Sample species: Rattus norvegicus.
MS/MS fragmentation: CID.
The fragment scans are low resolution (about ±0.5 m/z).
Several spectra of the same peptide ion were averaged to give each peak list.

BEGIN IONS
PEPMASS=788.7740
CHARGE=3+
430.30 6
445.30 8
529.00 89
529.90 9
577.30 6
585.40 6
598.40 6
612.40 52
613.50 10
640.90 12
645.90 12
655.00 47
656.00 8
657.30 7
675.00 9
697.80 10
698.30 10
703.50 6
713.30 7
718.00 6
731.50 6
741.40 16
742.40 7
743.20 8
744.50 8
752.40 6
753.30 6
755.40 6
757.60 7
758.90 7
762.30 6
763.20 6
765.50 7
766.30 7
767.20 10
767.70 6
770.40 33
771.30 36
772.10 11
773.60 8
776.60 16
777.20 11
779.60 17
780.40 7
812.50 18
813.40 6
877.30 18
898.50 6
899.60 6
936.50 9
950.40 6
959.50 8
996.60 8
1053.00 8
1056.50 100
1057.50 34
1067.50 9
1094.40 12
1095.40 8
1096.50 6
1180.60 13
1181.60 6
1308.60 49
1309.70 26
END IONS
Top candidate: LKAPGGPVSAFLGIPFAEPPVGSR (confidence 0.90)
Theoretical neutral mass: 2363.3002 Da
Matched intensity: 60%
Species: Rattus norvegicus
Order not fixed by the main ion series: L1-S9, A10-G13, P19-R24
Marked peaks:
mz,ion
529.00,y10++
585.40,y11++
598.40,b13++
612.40,y6+
613.50,y6+ 13C
645.90,b14-H2O++
655.00,b14++
741.40,y7+
742.40,y7+ 13C
770.40,y15-H2O++
777.20,b16++
779.60,y15++
812.50,y8+ or b17++
877.30,b18++
959.50,y9+
1056.50,y10+
1057.50,y10+ 13C
1308.60,b14+
1309.70,b14+ 13C